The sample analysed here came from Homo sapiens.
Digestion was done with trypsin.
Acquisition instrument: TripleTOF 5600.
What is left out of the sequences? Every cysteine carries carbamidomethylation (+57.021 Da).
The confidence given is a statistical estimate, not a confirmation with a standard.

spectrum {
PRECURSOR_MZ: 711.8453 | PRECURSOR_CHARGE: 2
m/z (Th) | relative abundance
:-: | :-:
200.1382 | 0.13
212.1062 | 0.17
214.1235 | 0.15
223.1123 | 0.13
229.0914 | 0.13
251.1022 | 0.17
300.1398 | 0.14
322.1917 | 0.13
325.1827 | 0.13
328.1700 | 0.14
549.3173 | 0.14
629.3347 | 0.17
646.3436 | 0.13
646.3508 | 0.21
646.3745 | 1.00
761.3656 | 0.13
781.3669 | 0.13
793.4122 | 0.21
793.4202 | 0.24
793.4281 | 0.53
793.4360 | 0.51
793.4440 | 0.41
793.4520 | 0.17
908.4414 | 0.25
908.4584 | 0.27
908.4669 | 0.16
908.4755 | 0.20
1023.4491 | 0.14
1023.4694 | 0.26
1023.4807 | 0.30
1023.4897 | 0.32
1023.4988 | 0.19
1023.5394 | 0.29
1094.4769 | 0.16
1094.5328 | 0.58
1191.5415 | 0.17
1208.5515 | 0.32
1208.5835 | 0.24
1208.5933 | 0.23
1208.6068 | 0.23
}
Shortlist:
* (ac)-TAPSCAFPVQFR (fairly high)
* VNNADDFPNLFR with an M+1 precursor (very low)
The fragments do not clearly separate these candidates.
Monoisotopic mass: 1421.6762 Da
Precursor error: -0.1 ppm
Matched intensity: 30%
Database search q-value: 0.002
Protein match: Dual specificity protein phosphatase 18 (DUSP18, Q8NEJ0)
Position in protein: 2-13
Organism: Homo sapiens
Fragment assignments (top candidate): y2 at 322.1917; y4 at 549.3173; y5-NH3 at 629.3347; y5 at 646.3745; y6 at 793.4360; y9-NH3 at 1094.5328; y10-NH3 at 1191.5415; y10 at 1208.5835